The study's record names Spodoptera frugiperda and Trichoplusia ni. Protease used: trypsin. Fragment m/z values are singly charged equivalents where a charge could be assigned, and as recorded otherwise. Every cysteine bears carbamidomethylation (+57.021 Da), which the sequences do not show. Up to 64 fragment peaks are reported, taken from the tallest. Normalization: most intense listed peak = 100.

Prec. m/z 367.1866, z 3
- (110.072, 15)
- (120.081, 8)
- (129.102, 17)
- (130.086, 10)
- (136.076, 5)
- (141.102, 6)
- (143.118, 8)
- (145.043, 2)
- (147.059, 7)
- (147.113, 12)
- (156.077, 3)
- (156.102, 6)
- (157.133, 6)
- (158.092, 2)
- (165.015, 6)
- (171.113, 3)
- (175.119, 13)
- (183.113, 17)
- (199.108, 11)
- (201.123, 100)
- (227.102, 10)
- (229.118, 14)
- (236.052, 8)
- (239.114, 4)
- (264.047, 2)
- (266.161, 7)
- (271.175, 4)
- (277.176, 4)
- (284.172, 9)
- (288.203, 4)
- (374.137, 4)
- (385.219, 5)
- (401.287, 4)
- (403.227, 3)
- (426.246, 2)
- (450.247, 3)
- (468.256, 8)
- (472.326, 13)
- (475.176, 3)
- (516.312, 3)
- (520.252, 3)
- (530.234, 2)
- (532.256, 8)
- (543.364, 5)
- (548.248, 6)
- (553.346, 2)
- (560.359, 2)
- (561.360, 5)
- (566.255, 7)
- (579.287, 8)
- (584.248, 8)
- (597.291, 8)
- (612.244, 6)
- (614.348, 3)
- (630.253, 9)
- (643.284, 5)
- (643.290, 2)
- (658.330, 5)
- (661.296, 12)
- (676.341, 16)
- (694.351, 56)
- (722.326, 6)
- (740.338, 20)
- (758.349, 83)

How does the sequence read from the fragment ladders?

The precursor, m/z 367.1866 with charge state 3+, has neutral mass 1098.538 Da.

Beginning at water plus a proton (19.018), read the y ions from the C-terminus:
y1 147.113: +128.095 = K
y2 284.172: +137.059 = H
y3 385.219: +101.047 = T
y4 532.256: +147.037 = M(+15.99)
y5 661.296: +129.040 = E
y6 758.349: +97.053 = P
MH+ minus the last y ion: 341.20 = a stretch of undetermined residues

These singly charged ions give only part of the sequence: [341.20 Da]PEM(+15.99)THK.

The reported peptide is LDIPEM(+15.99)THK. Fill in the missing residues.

The gap of 341.20 is LDI, calculated 341.195.
Total: 1098.538 Da calculated, 1098.538 Da from the precursor.

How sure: very high, 99%
Peak annotations:
* 110.072 = immonium H
* 129.102 = y1-H2O
* 130.086 = y1-NH3
* 147.113 = y1
* 199.108 = internal PE-CO
* 201.123 = a2
* 227.102 = internal PE
* 229.118 = b2
* 239.114 = internal TH
* 266.161 = y2-H2O
* 284.172 = y2
* 374.137 = internal PEM(+15.99)
* 385.219 = y3
* 468.256 = y4-CH4SO
* 532.256 = y4
* 612.244 = internal PEM(+15.99)TH
* 643.284 = y5-H2O
* 661.296 = y5
* 694.351 = y6-CH4SO
* 740.338 = y6-H2O
* 758.349 = y6